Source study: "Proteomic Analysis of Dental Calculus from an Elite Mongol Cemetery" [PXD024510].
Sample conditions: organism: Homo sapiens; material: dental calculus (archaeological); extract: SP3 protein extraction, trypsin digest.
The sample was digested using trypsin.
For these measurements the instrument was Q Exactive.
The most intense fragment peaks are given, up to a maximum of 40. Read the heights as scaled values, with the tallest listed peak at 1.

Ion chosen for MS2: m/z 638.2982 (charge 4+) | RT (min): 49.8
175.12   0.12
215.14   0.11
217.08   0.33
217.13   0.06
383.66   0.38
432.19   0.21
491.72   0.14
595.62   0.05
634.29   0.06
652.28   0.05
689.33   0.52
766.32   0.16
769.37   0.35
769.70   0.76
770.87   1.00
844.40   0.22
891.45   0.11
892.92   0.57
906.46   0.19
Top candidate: DEGGRHNPFYSNYRPQFYFR (good)
Modifications: none
Elemental formula: C117H156N34O32
Precursor error: +0.5 ppm
Matched intensity: 88%
Backbone bonds with an ion: 7 of 19
Neutral mass: 2549.164 Da
Order not fixed by the main ion series: D1-E2, G3-H6, S11-F19
Peak annotations: 175.12 (y1) | 217.08 (a2) | 383.66 (b7++) | 432.19 (b8++) | 595.62 (y13+++) | 652.28 (b6) | 689.33 (y10++) | 766.32 (b7) | 769.37 (y18+++) | 769.70 (y18+++ isotope) | 770.87 (y11++) | 844.40 (y12++) | 892.92 (y13++)